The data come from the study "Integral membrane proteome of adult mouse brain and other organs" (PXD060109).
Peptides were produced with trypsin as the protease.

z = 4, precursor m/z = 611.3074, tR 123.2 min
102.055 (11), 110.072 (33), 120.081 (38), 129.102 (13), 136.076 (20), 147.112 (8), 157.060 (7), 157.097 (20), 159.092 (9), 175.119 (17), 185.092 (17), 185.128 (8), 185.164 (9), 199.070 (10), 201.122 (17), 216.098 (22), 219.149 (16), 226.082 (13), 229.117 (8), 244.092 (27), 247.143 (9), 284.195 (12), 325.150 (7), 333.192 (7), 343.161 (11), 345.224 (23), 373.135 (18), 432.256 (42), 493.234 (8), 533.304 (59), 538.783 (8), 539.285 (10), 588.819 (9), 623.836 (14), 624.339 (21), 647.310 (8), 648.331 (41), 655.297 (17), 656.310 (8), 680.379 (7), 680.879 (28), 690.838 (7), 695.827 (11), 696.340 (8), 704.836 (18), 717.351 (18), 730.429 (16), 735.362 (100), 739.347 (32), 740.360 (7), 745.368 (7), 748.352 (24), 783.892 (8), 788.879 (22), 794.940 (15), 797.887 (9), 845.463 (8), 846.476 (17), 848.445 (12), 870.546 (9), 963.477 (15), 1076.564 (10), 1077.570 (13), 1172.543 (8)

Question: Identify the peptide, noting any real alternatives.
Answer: SPGTYMDGLLHHVSVISDTSGLR
Estimated probability: 99%
Competing matches: none found

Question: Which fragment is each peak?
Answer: Imm-H at 110.072 | Imm-Y at 136.076 | a2 at 157.097 | y1 at 175.119 | b2 at 185.092 | int(IS) at 201.122 | int(GLL) at 284.195 | b4-H2O at 325.150 | b4 at 343.161 | y3 at 345.224 | y4 at 432.256 | y5 at 533.304 | y6 at 648.331 | b12^2 at 655.297 | b13-H2O^2 at 695.827 | b13^2 at 704.836 | y7-H2O at 717.351 | y7 at 735.362 | b14-H2O^2 at 739.347 | b14^2 at 748.352 | b15-H2O^2 at 788.879 | b15^2 at 797.887 | y8 at 848.445 | b11 at 1172.543